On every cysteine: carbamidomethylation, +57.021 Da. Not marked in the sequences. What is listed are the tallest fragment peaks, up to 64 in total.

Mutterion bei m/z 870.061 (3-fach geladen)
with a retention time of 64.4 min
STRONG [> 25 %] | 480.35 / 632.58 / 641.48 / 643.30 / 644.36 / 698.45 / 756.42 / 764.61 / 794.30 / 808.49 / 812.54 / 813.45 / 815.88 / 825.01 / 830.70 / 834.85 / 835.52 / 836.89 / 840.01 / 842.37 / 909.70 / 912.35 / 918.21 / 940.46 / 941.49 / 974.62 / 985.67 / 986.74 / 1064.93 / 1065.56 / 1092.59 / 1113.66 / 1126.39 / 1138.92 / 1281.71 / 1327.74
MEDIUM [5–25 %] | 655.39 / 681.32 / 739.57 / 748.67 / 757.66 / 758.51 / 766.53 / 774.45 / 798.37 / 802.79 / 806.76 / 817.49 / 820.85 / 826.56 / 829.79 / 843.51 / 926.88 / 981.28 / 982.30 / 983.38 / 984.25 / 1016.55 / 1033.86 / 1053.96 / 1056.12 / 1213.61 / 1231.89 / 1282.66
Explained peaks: [(480.35, "y4"), (643.30, "y5 +Y"), (756.42, "y6 +L"), (985.67, "y8 +QT"), (1113.66, "y9 +Q"), (1281.71, "y11 +PA"), (641.48, "y11^2+"), (698.45, "y12^2+ +N"), (834.85, "y14^2+ +WS"), (940.46, "b8"), (1126.39, "b9 +W"), (1213.61, "b10 +S"), (1327.74, "b11 +N"), (748.67, "b13^2+ +PA"), (926.88, "b16^2+ +QQT"), (983.38, "b17^2+ +L"), (1064.93, "b18^2+ +Y"), (1138.92, "b19^2+ +F"), (1231.89, "b21^2+ +GE"), (681.32, "b6-H2O"), (794.30, "b7-H2O"), (655.39, "b11-H2O^2+"), (739.57, "b13-H2O^2+ or y6-NH3"), (812.54, "b14^2+ or b7"), (644.36, "y5 isotope"), (941.49, "b8 isotope"), (986.74, "y8 isotope"), (1282.66, "y11 isotope")]
Peptide: DHEDSS[+27.9949]LQWSNPAQQTLYFGEK (0.30) / DHEDS[+27.9949]SLQWSNPAQQTLYFGEK (0.30) / [+27.9949]-DHEDSSLQWSNPAQQTLYFGEK (0.25) / other (0.15)

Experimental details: Species listed for the study: Mus musculus and Rattus norvegicus. Sample conditions: material: brain membrane fraction; treatment: affinity purification with anti-NRX1-3; method: Orbitrap Elite, CID top10. Protease used: trypsin. MS/MS fragmentation: CID. Fragment tolerance: 0.5 m/z.